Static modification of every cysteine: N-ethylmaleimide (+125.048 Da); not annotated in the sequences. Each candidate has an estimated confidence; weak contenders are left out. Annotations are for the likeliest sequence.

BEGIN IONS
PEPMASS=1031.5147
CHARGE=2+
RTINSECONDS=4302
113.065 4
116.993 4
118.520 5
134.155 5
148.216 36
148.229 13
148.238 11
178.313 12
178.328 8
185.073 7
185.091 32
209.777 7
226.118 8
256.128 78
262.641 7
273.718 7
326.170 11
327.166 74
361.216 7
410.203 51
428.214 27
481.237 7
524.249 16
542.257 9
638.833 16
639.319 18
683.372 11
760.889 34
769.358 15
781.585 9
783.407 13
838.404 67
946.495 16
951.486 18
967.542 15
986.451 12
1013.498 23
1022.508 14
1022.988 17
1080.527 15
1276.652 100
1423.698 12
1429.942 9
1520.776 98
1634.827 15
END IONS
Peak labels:
* 838.404 = y7
* 951.486 = y8 +L
* 1080.527 = y9 +E
* 1276.652 = y11 +PV
* 638.833 = y11(2+)
* 1423.698 = y12 +F
* 1520.776 = y13 +P
* 760.889 = y13(2+)
* 1634.827 = y14 +N
* 185.091 = b2 +(ac)-AA
* 256.128 = b3 +A
* 327.166 = b4 +A
* 428.214 = b5 +T
* 542.257 = b6 +N
* 639.319 = b7 +P
* 481.237 = y4-NH3
* 410.203 = b5-H2O
* 524.249 = b6-H2O
* 769.358 = b8-NH3
* 1022.508 = p-H2O(2+)
* 1022.988 = p-NH3(2+)
* 226.118 = int. PQ
* 326.170 = int. PVE
* 683.372 = int. PFPVEL
Peptide: (ac)-AAAATNPFPVELPQDHDVK, firm, 99%
Mods: acetylation on the N-terminus
Elemental formula: C92H140N24O30
Calculated monoisotopic mass: 2061.0167 Da
Precursor error: -0.9 ppm
Backbone bonds with an ion: 10 of 18
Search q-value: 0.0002

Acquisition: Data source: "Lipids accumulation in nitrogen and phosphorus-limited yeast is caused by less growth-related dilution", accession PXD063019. The study's record names Yarrowia lipolytica and Rhodotorula toruloides. Conditions of this sample: strain: IFO0880; material: cells; method: label-free data-dependent acquisition, Orbitrap Fusion Lumos. Protease: trypsin. Dissociation method: HCD.